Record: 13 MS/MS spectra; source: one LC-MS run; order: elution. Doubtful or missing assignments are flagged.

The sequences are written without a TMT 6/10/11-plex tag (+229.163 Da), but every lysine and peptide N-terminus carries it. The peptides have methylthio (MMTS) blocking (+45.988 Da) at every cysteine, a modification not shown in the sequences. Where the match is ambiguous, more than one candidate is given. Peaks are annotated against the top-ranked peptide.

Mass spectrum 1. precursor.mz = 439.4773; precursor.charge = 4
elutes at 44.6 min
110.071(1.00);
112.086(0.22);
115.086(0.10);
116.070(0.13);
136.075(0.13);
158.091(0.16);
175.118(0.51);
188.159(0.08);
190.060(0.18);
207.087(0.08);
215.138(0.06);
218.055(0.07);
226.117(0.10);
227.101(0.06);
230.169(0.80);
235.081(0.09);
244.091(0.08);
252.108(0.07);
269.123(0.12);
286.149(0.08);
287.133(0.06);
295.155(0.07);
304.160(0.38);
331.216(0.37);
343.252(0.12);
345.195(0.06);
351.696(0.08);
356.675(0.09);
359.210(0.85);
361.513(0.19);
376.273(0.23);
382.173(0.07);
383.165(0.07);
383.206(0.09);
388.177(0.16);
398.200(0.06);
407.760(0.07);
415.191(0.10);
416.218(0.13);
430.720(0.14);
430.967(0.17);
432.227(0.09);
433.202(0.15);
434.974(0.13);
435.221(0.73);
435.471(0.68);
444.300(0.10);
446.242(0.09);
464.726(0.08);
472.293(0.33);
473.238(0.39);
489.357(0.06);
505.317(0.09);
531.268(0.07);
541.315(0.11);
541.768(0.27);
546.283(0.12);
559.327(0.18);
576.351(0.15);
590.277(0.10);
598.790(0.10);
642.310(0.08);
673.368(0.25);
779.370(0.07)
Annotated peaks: y1 +R at 175.118, y2 +E at 304.160, y3 +E at 433.202, y4 +I at 546.283, y5²⁺ +R at 351.696, y6²⁺ +E at 416.218, y7²⁺ +N at 473.238, y8²⁺ +H at 541.768, y8³⁺ at 361.513, y9²⁺ +N at 598.790, y10²⁺ +S at 642.310, b1 +E at 359.210, b2 +L at 472.293, b3 +S at 559.327, b4 +N at 673.368, y1-NH3 at 158.091, y2-H2O at 286.149, y2-NH3 at 287.133, y3-H2O at 415.191, y7-NH3²⁺ at 464.726, y9-NH3²⁺ at 590.277, b3-H2O at 541.315, a1 at 331.216, a2 at 444.300, p-H2O⁴⁺ at 434.974, p-NH3⁴⁺ at 435.221, NE internal at 244.091, NH internal at 252.108, immonium H at 110.071, immonium R-NH3 at 112.086, intact tag at 230.169, p-NH3⁴⁺ isotope at 435.471
Peptide call: ELSNHNERIEER
Est. probability: 99%
Also possible: none in contention
Monoisotopic mass: 1753.8910 Da
Matched intensity: 73%
Backbone bonds with an ion: 11 of 11
Precursor neutral mass: 1753.880 Da

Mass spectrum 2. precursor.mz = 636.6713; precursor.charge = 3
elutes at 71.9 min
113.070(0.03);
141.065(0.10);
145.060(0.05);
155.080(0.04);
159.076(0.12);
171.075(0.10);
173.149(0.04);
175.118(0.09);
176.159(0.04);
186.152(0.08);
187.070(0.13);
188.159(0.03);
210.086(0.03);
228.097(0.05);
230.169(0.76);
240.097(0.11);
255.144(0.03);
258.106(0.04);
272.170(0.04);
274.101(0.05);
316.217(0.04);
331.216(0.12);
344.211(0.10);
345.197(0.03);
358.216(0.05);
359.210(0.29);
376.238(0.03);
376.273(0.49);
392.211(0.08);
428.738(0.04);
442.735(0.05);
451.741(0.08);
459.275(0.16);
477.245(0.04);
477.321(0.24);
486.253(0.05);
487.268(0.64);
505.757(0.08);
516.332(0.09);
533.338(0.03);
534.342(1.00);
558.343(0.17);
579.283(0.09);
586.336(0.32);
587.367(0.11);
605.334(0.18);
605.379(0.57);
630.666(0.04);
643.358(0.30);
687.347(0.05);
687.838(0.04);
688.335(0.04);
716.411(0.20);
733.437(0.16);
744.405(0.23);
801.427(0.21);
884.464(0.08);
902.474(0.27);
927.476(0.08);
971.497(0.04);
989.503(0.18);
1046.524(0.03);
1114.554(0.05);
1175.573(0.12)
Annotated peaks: y1 +K at 376.273, y2 +T at 477.321, y3 +G at 534.342, y4 +A at 605.379, y5 +Q at 733.437, b1 +E at 359.210, b2 +Q at 487.268, b3 +V at 586.336, b4 +G at 643.358, b5 +T at 744.405, b6 +G at 801.427, b7 +T at 902.474, b8 +S at 989.503, b9 +G at 1046.524, b10 +E at 1175.573, y3-H2O at 516.332, y4-H2O at 587.367, y5-NH3 at 716.411, y5-H2O²⁺ at 358.216, y7-NH3²⁺ at 451.741, b7-H2O at 884.464, b8-H2O at 971.497, a1 at 331.216, a2 at 459.275, a3 at 558.343, p-H2O³⁺ at 630.666, GT-H2O internal at 141.065, SG internal at 145.060, GT internal at 159.076, GE internal at 187.070, EQ-H2O internal at 240.097, EQ internal at 258.106, SGE internal at 274.101, intact tag at 230.169
Peptide call: EQVGTGTSGEQAGTK
Est. probability: 99%
Also possible: none in contention
Monoisotopic mass: 1907.0002 Da
Matched intensity: 81%
Backbone bonds with an ion: 14 of 14
Precursor neutral mass: 1906.992 Da

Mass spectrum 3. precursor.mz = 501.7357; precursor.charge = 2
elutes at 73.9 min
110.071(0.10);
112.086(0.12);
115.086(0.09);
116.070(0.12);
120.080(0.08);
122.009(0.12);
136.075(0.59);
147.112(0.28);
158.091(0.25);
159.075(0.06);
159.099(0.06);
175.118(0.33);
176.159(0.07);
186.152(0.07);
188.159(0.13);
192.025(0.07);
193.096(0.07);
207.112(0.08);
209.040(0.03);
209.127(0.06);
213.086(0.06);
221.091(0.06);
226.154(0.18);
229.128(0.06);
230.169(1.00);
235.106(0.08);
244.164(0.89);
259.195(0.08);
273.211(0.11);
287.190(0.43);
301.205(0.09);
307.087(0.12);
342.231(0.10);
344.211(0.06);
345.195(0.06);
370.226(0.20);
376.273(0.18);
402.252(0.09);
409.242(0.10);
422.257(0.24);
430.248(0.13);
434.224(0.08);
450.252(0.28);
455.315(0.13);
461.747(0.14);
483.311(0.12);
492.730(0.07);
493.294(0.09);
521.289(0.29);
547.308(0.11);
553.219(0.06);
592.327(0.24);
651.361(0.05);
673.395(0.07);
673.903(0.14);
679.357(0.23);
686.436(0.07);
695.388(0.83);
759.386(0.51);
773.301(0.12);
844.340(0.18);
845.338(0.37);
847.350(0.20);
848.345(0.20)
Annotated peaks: y1 +R at 175.118, y5 at 553.219, b1 +G at 287.190, b2 +Y at 450.252, b3 +A at 521.289, b4 +A at 592.327, b5 +S at 679.357, y1-NH3 at 158.091, y2-NH3 at 307.087, a1 at 259.195, a2 at 422.257, a3 at 493.294, a5 at 651.361, p-H2O²⁺ at 492.730, immonium R-NH3 at 112.086, immonium Y at 136.075, intact tag at 230.169
Peptide call: GYAASCR
Est. probability: 99%
Also possible: none in contention
Monoisotopic mass: 1001.4626 Da
Matched intensity: 38%
Backbone bonds with an ion: 6 of 6
Precursor neutral mass: 1001.457 Da

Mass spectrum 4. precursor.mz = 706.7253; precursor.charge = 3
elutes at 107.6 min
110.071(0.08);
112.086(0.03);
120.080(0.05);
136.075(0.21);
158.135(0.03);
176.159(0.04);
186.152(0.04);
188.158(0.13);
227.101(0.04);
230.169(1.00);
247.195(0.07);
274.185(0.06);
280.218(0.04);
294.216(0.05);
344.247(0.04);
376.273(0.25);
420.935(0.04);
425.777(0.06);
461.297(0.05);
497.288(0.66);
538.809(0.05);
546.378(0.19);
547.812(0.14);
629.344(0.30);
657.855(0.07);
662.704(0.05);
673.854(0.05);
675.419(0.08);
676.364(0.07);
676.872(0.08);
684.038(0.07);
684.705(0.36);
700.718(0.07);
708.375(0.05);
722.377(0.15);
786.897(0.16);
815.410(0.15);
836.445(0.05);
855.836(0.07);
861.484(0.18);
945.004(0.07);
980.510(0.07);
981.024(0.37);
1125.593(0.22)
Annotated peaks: y1 +K at 376.273, y3 +GL at 546.378, y4 +E at 675.419, y6 +GE at 861.484, y8 +TY at 1125.593, b1²⁺ +K at 294.216, b4²⁺ +QYD at 497.288, b5²⁺ +T at 547.812, b6²⁺ +Y at 629.344, b7²⁺ +G at 657.855, b8²⁺ +E at 722.377, b9²⁺ +E at 786.897, b10²⁺ +G at 815.410, b5-H2O²⁺ at 538.809, p-H2O³⁺ at 700.718, immonium Y at 136.075, intact tag at 230.169
Peptide call: KQYDTYGEEGLK
Est. probability: 99%
Also possible: none in contention
Monoisotopic mass: 2117.1613 Da
Matched intensity: 64%
Backbone bonds with an ion: 9 of 11
Precursor neutral mass: 2117.154 Da

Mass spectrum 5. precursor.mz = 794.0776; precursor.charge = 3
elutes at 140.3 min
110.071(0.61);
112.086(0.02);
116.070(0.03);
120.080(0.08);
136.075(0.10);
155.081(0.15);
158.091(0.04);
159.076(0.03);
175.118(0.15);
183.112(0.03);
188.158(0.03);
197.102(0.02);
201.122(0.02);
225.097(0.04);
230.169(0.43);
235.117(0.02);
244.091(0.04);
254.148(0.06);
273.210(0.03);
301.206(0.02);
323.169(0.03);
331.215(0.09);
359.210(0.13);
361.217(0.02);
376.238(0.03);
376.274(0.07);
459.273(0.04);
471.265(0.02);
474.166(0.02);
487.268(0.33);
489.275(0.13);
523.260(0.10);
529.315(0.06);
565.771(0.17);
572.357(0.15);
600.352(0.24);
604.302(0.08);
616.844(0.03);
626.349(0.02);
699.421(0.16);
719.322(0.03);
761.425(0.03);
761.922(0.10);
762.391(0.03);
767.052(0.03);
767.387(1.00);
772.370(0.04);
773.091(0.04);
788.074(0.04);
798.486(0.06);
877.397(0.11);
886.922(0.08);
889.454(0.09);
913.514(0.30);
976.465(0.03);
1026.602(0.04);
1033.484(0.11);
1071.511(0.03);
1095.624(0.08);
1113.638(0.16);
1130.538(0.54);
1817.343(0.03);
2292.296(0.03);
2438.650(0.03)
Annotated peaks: y1 +R at 175.118, y3 +VS at 361.217, y4 +Q at 489.275, y5 +D at 604.302, y6 +D at 719.322, y8 +SA at 877.397, y9 +V at 976.465, y10 +G at 1033.484, y11 +P at 1130.538, y11²⁺ at 565.771, b1 +E at 359.210, b2 +Q at 487.268, b3 +I at 600.352, b4 +V at 699.421, b5 +V at 798.486, b6 +D at 913.514, b7 +L at 1026.602, b8 +S at 1113.638, y1-NH3 at 158.091, y4-H2O at 471.265, b8-H2O at 1095.624, b9-H2O²⁺ at 616.844, a1 at 331.215, a2 at 459.273, a3 at 572.357, p-H2O³⁺ at 788.074, PG internal at 155.081, SA internal at 159.076, LS-H2O internal at 183.112, SH-CO internal at 197.102, LS internal at 201.122, SH internal at 225.097, HP internal at 235.117, DQ internal at 244.091, PGV internal at 254.148, immonium H at 110.071, immonium R-NH3 at 112.086, intact tag at 230.169
Peptide call: EQIVVDLSHPGVSADDQVSR
Est. probability: 99%
Also possible: none in contention
Monoisotopic mass: 2379.2233 Da
Matched intensity: 68%
Backbone bonds with an ion: 17 of 19
Precursor neutral mass: 2379.211 Da

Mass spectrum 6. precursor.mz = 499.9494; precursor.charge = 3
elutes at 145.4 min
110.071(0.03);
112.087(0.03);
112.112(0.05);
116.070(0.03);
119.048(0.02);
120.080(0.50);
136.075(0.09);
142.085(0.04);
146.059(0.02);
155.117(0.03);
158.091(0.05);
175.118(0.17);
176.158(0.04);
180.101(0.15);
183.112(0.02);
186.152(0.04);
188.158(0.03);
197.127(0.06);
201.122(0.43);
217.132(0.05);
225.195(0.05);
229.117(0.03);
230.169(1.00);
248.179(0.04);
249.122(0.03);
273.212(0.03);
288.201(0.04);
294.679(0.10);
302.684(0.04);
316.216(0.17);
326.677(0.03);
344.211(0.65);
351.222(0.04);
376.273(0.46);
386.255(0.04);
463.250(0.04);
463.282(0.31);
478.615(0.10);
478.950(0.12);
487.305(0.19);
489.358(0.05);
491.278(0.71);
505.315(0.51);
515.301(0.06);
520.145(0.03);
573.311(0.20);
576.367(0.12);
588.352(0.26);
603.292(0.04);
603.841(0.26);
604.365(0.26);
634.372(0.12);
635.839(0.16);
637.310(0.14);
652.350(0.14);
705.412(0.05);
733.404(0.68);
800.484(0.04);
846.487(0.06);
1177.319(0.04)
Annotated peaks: y1 +K at 376.273, y2 +E at 505.315, y3 +M[Oxidation] at 652.350, y3²⁺ at 326.677, b1 +N at 344.211, b2 +F at 491.278, b3 +I at 604.365, b4 +E at 733.404, b5 +L at 846.487, y2-H2O at 487.305, y3-CH4SO at 588.352, y3-CH4SO²⁺ at 294.679, a1 at 316.216, a2 at 463.282, a3 at 576.367, a4 at 705.412, p-CH4SO³⁺ at 478.615, immonium F at 120.080, intact tag at 230.169, p-CH4SO³⁺ isotope at 478.950
Peptide call: NFIELM[Oxidation]EK
Est. probability: 99%
Also possible: none in contention
Monoisotopic mass: 1496.8314 Da
Matched intensity: 69%
Backbone bonds with an ion: 7 of 7
Precursor neutral mass: 1496.826 Da

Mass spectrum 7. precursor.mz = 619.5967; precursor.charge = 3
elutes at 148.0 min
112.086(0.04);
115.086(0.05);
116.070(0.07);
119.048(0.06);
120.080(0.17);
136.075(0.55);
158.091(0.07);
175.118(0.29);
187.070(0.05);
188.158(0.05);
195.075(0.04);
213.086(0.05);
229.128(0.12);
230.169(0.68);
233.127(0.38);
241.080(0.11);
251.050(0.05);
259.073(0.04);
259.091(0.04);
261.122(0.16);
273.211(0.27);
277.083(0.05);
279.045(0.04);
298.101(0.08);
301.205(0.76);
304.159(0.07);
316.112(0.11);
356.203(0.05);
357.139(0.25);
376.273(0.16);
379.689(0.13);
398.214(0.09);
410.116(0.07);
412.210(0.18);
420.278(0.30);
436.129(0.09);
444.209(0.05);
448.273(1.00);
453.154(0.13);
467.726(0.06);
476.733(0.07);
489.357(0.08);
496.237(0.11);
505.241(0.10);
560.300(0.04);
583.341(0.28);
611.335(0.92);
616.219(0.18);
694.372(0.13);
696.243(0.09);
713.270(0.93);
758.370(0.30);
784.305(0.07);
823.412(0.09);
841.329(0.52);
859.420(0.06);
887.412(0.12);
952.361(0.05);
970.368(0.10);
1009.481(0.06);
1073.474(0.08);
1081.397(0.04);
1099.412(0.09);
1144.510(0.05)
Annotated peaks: y1 +R at 175.118, y2 +E at 304.159, y3 +C at 453.154, y4 +Y at 616.219, y5 +P at 713.270, y5²⁺ at 357.139, y6 +A at 784.305, y7 +G at 841.329, y8 +E at 970.368, y9 +E at 1099.412, b1 +A at 301.205, b2 +F at 448.273, b3 +Y at 611.335, b4 +M[Oxidation] at 758.370, b5 +E at 887.412, b7 +EG at 1073.474, b8 +A at 1144.510, y1-NH3 at 158.091, y3-NH3 at 436.129, y5-NH3 at 696.243, y8-H2O at 952.361, y9-H2O at 1081.397, b4-CH4SO at 694.372, b5-CH4SO at 823.412, b7-CH4SO at 1009.481, a1 at 273.211, a2 at 420.278, a3 at 583.341, a5 at 859.420, EG internal at 187.070, PY-CO internal at 233.127, EE-H2O internal at 241.080, CE-CO internal at 251.050, M[Oxidation]E-H2O internal at 259.073, EE internal at 259.091, PY internal at 261.122, M[Oxidation]E internal at 277.083, CE internal at 279.045, EEG-H2O internal at 298.101, EEG internal at 316.112, PYC internal at 410.116, immonium R-NH3 at 112.086, immonium F at 120.080, immonium Y at 136.075, intact tag at 230.169
Peptide call: AFYM[Oxidation]EEGAPYCER
Est. probability: 99%
Also possible: none in contention
Monoisotopic mass: 1855.7782 Da
Matched intensity: 87%
Backbone bonds with an ion: 12 of 12
Precursor neutral mass: 1855.768 Da

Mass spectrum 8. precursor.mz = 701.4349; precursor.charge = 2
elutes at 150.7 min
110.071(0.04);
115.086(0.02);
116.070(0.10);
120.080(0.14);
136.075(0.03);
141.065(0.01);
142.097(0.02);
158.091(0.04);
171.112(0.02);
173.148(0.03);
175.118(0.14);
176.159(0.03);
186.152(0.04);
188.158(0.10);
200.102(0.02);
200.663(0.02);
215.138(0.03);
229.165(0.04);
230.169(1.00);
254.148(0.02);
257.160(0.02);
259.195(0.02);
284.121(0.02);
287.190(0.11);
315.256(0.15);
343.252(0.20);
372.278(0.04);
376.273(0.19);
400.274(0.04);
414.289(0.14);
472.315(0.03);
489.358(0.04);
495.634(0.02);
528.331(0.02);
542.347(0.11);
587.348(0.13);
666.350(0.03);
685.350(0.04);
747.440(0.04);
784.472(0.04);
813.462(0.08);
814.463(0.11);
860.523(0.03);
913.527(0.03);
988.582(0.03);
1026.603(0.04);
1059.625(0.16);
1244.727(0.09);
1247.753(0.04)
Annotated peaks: y1 +K at 376.273, y2 +I at 489.358, y4 +EE at 747.440, y5 +L at 860.523, y6 +Q at 988.582, y7 +A at 1059.625, b1 +I at 343.252, b2 +A at 414.289, b3 +Q at 542.347, b5 +LE at 784.472, b7 +EI at 1026.603, a1 at 315.256, intact tag at 230.169
Peptide call: IAQLEEIK
Est. probability: 99%
Also possible: none in contention
Monoisotopic mass: 1400.8645 Da
Matched intensity: 55%
Backbone bonds with an ion: 7 of 7
Protein match: ATP synthase peripheral stalk subunit b, mitochondrial (Atp5pb, P19511)
Organism: Rattus norvegicus
Precursor neutral mass: 1400.855 Da

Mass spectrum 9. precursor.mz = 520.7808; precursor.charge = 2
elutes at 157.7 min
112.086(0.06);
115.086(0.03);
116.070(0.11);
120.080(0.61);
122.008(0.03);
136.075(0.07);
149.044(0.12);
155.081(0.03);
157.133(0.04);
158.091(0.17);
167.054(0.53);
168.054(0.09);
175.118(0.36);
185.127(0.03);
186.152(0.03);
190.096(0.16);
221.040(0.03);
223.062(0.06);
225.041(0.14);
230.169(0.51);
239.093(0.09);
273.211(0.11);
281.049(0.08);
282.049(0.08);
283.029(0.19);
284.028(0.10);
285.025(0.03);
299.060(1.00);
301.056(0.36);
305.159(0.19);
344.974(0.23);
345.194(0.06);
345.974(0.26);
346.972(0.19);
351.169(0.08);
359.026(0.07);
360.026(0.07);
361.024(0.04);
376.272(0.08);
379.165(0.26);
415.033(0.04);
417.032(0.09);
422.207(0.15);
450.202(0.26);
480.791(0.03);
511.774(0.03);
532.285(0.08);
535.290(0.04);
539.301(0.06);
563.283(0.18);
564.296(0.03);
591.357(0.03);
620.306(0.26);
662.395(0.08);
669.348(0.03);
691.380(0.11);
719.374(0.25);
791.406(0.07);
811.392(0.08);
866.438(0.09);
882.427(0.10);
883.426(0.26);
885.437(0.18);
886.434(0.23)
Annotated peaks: y1 +R at 175.118, y5 at 591.357, y6 +A at 662.395, b1 +C at 379.165, b2 +A at 450.202, b3 +L at 563.283, b4 +G at 620.306, b5 +V at 719.374, b6 +F at 866.438, y1-NH3 at 158.091, y2-NH3 at 305.159, a1 at 351.169, a2 at 422.207, a3 at 535.290, a5 at 691.380, p-H2O²⁺ at 511.774, immonium R-NH3 at 112.086, immonium F at 120.080, intact tag at 230.169
Peptide call: CALGVFR
Est. probability: 99%
Also possible: none in contention
Monoisotopic mass: 1039.5510 Da
Matched intensity: 39%
Backbone bonds with an ion: 6 of 6
Precursor neutral mass: 1039.547 Da

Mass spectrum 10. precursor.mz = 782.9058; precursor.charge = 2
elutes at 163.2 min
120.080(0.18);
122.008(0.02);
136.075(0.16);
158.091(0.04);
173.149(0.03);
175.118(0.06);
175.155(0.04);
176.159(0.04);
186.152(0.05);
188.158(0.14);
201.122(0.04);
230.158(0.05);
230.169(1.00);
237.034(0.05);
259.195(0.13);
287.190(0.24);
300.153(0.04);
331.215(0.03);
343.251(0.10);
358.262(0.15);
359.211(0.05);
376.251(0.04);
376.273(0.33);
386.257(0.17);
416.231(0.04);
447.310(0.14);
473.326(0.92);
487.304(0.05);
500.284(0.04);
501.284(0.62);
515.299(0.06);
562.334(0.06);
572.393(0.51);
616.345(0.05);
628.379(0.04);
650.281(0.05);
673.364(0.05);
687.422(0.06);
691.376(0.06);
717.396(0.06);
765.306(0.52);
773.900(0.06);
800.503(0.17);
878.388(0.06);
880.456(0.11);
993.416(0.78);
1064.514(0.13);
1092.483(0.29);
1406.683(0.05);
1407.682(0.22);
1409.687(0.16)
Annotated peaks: y1 +K at 376.273, y2 +P at 473.326, y3 +V at 572.393, y4 +D at 687.422, y5 +I at 800.503, b1 +G at 287.190, b2 +V at 386.257, b3 +D at 501.284, b4 +C at 650.281, b5 +D at 765.306, b6 +I at 878.388, b7 +D at 993.416, b8 +V at 1092.483, a1 at 259.195, a2 at 358.262, p-H2O²⁺ at 773.900, intact tag at 230.169
Peptide call: GVDCDIDVPK
Est. probability: 99%
Also possible: none in contention
Monoisotopic mass: 1563.8042 Da
Matched intensity: 71%
Backbone bonds with an ion: 9 of 9
Precursor neutral mass: 1563.797 Da

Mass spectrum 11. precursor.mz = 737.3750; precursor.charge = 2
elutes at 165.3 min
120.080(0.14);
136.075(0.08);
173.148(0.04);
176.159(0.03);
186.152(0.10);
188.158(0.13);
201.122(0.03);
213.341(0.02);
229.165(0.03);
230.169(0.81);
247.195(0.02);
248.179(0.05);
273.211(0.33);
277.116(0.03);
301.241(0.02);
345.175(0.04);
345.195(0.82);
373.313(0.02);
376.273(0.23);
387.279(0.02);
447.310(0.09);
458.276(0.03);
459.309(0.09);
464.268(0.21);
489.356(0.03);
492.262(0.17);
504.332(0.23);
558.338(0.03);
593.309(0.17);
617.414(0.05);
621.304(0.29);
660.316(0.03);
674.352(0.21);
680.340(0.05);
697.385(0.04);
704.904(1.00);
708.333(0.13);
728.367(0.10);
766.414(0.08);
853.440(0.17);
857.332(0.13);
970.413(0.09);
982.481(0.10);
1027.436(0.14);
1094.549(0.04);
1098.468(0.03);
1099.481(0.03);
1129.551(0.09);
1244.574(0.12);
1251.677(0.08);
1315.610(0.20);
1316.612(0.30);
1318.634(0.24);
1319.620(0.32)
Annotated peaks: y1 +K at 376.273, y2 +A at 447.310, y3 +G at 504.332, y4 +L at 617.414, y5 +C at 766.414, y6 +S at 853.440, y7 +E at 982.481, y8 +F at 1129.551, b1 +D at 345.195, b2 +F at 492.262, b3 +E at 621.304, b4 +S at 708.333, b5 +C at 857.332, b6 +L at 970.413, b7 +G at 1027.436, b8 +A at 1098.468, a2 at 464.268, a3 at 593.309, a4 at 680.340, p-H2O²⁺ at 728.367, FE internal at 277.116, immonium F at 120.080, intact tag at 230.169, b8 isotope at 1099.481
Peptide call: DFESCLGAK
Est. probability: 99%
Also possible: none in contention
Monoisotopic mass: 1472.7409 Da
Matched intensity: 54%
Backbone bonds with an ion: 8 of 8
Precursor neutral mass: 1472.735 Da

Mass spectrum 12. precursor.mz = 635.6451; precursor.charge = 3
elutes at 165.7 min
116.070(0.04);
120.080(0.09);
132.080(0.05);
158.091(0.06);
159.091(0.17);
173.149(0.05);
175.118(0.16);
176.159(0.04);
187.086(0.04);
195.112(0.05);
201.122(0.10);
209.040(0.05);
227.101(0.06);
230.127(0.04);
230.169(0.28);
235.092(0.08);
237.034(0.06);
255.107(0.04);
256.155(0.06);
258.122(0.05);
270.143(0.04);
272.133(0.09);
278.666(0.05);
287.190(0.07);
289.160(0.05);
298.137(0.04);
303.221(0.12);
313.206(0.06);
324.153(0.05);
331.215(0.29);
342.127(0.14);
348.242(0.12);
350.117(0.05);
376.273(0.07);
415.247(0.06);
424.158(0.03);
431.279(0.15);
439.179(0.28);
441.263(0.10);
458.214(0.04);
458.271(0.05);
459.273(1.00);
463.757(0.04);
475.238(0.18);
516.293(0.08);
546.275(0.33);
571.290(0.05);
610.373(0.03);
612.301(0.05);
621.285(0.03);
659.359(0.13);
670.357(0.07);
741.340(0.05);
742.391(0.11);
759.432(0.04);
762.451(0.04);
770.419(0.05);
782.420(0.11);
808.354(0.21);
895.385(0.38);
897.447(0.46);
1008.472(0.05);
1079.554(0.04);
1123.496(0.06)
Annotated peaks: y1 +R at 175.118, y2 +N at 289.160, y3 +W at 475.238, y4 +A at 546.275, y5 +I at 659.359, y6 +C at 808.354, y7 +S at 895.385, y8 +I at 1008.472, y9 +D at 1123.496, b1 +T at 331.215, b2 +Q at 459.273, b5 +PPE at 782.420, b6 +D at 897.447, y1-NH3 at 158.091, y2-NH3 at 272.133, y3-NH3 at 458.214, b2-H2O at 441.263, b8-H2O at 1079.554, a1 at 303.221, a2 at 431.279, PP internal at 195.112, IS internal at 201.122, SC-CO internal at 209.040, PE internal at 227.101, AW-CO internal at 230.127, SC internal at 237.034, AW internal at 258.122, PPE internal at 324.153, PED internal at 342.127, ISC internal at 350.117, PPED internal at 439.179, immonium W at 159.091, intact tag at 230.169
Peptide call: TQPPEDISCIAWNR
Est. probability: 90%
Also possible: none in contention
Monoisotopic mass: 1903.9123 Da
Matched intensity: 76%
Backbone bonds with an ion: 11 of 13
Precursor neutral mass: 1903.913 Da

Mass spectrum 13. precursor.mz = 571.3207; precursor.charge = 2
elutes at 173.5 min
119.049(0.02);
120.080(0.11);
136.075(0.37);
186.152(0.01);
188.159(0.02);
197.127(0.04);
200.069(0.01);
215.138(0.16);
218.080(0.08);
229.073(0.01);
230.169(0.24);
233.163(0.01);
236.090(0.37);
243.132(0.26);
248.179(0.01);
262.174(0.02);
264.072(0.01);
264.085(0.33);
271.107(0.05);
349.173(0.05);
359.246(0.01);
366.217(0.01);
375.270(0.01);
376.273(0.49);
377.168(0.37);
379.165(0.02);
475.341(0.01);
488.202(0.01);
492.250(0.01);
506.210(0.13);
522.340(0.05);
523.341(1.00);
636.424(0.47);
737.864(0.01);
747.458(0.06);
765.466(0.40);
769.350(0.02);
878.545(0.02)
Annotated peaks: y4 at 506.210, b3 +VPP at 523.341, b4 +L at 636.424, b5 +E at 765.466, y4-H2O at 488.202, b5-H2O at 747.458, intact tag at 230.169
Peptide call: VPPLERSD
Est. probability: 60%
Also possible: none in contention
Precursor neutral mass: 1140.627 Da

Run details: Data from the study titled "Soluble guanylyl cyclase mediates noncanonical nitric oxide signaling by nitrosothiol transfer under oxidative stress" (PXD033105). Organisms in this study: Mus musculus and Rattus norvegicus. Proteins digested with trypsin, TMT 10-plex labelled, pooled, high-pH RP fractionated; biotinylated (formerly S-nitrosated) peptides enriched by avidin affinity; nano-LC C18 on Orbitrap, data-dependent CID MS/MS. Protease: trypsin. Instrument of acquisition: Q Exactive HF.